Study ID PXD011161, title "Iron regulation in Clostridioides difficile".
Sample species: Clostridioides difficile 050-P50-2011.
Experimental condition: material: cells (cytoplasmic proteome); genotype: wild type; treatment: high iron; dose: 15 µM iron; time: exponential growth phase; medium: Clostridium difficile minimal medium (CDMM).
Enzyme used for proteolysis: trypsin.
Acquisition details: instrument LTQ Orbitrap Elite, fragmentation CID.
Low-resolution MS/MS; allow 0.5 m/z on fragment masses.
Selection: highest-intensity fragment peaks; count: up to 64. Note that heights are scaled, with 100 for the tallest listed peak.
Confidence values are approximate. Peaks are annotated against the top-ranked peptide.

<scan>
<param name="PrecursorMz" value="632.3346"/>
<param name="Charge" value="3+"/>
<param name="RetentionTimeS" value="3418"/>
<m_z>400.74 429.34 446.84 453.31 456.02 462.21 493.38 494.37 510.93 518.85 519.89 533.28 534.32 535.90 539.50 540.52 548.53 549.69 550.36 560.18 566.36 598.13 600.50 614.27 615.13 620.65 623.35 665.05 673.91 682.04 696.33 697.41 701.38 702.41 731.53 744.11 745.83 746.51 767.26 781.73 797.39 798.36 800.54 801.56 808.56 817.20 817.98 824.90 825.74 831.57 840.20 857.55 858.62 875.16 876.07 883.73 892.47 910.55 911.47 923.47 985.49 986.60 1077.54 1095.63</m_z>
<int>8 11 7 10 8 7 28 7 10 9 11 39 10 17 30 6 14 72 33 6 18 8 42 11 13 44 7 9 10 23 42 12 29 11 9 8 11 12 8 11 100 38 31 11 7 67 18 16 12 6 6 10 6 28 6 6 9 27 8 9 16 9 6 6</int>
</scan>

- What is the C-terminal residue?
  K, that is, lysine.

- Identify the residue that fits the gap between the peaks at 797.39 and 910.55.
  gap=113.16; residue=leucine or isoleucine (L/I); residue mass=113.08

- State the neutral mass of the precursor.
  1893.982 Da. Working: subtract the proton mass 1.00728 from the m/z, then multiply by 3.

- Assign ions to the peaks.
  696.33 -> y6 | 797.39 -> y7 | 910.55 -> y8 | 519.89 -> y9^2+ | 1095.63 -> y10 | 548.53 -> y10^2+ | 598.13 -> y11^2+ | 682.04 -> y13^2+ | 462.21 -> b4 | 533.28 -> b5 | 701.38 -> b7 | 800.54 -> b8 | 400.74 -> b8^2+ | 857.55 -> b9 | 429.34 -> b9^2+ | 985.49 -> b10 | 493.38 -> b10^2+ | 549.69 -> b11^2+ | 600.50 -> b12^2+ | 673.91 -> b13^2+ | 731.53 -> b14^2+ | 767.26 -> b15^2+ | 817.20 -> b16^2+ | 892.47 -> y8-H2O | 1077.54 -> y10-H2O | 665.05 -> b13-H2O^2+ | 808.56 -> b16-H2O^2+ | 875.16 -> b17^2+ or y17-H2O^2+ | 534.32 -> b5 isotope | 697.41 -> y6 isotope | 702.41 -> b7 isotope | 798.36 -> y7 isotope | 801.56 -> b8 isotope | 858.62 -> b9 isotope | 911.47 -> y8 isotope | 986.60 -> b10 isotope

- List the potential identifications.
  KYVAAPAVGQLTFDATDK
Match confidence: high, 99%

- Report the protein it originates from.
  Cell wall protein V (cwpV, B6EFG6), residues 636 to 653 (shared; other genes: 2).

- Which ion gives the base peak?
  Identity of m/z 797.39: y7 - the last 7 residues (TFDATDK), charge 1+.